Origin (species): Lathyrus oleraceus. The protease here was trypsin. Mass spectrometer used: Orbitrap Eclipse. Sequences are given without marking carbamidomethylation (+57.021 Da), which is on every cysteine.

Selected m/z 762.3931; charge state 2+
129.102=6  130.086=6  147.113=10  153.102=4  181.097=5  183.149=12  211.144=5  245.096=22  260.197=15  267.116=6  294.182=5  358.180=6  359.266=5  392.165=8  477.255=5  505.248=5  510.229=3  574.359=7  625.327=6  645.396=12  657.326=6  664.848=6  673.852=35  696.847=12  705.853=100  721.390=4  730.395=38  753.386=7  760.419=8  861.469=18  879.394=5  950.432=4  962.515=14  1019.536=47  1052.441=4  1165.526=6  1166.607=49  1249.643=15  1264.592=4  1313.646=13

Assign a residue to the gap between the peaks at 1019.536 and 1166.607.
Delta = 147.071; match: phenylalanine (F) (residue mass 147.068).

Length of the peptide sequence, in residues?
Residues: 14.

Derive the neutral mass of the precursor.
Evaluating 2 × (m/z − 1.00728) gives 1522.772 Da.

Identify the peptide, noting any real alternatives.
LPM(+15.99)FGTTDASQVLK
Assignment confidence: near certain

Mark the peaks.
129.102 y1-H2O
130.086 y1-NH3
147.113 y1
183.149 a2
211.144 b2
245.096 internal-PM(+15.99)
260.197 y2
294.182 b3-CH4SO
358.180 b3
359.266 y3
392.165 internal-PM(+15.99)F
477.255 a4
505.248 b4
574.359 y5
625.327 y12-CH4SO 2+
645.396 y6
657.326 y12 2+
673.852 y13-CH4SO 2+
696.847 y13-H2O 2+
705.853 y13 2+
730.395 precursor-CH4SO 2+
753.386 precursor-H2O 2+
760.419 y7
861.469 y8
879.394 b8
950.432 b9
962.515 y9
1019.536 y10
1165.526 b11
1166.607 y11
1249.643 y12-CH4SO
1264.592 b12
1313.646 y12